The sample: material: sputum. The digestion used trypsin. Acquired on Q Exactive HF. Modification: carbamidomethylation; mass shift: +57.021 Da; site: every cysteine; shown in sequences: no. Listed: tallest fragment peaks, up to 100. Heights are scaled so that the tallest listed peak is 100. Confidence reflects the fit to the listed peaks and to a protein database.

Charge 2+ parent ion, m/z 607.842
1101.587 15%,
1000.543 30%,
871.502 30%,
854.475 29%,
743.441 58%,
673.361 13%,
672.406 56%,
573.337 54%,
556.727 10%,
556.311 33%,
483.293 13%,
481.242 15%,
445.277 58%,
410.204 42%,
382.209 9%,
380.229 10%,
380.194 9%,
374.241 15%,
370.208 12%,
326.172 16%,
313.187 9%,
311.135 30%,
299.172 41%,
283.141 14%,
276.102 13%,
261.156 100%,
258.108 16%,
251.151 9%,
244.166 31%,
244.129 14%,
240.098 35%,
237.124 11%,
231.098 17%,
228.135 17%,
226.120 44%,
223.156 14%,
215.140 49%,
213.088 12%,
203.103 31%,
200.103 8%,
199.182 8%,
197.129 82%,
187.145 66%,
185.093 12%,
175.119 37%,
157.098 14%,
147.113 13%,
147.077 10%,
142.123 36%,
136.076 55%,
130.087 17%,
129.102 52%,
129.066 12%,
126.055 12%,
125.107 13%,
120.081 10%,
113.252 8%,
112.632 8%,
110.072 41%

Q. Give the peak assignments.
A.
* 147.113 = y1
* 261.156 = y2
* 374.241 = y3
* 445.277 = y4
* 573.337 = y5
* 672.406 = y6
* 743.441 = y7
* 871.502 = y8
* 1000.543 = y9
* 1101.587 = y10
* 215.140 = b2
* 129.102 = y1-H2O
* 130.087 = y1-NH3
* 244.129 = y2-NH3
* 556.311 = y5-NH3
* 854.475 = y8-NH3
* 197.129 = b2-H2O
* 326.172 = b3-H2O
* 187.145 = a2
* 200.103 = internal QA
* 203.103 = internal TE-CO
* 213.088 = internal TE-H2O
* 228.135 = internal VQ
* 231.098 = internal TE
* 240.098 = internal EQ-H2O
* 258.108 = internal EQ
* 299.172 = internal QAV
* 313.187 = internal QAI
* 370.208 = internal AVQA

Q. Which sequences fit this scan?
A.
  LTEQAVQAINK (firm)

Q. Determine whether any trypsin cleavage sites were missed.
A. Missed sites: 0.

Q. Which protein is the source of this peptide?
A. Serine/threonine-protein phosphatase CPPED1 (CPPED1, Q9BRF8), residues 67 to 77.

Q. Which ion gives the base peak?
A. m/z: 261.156 | Ion: y2 | Description: the last 2 residues (NK), charge 1+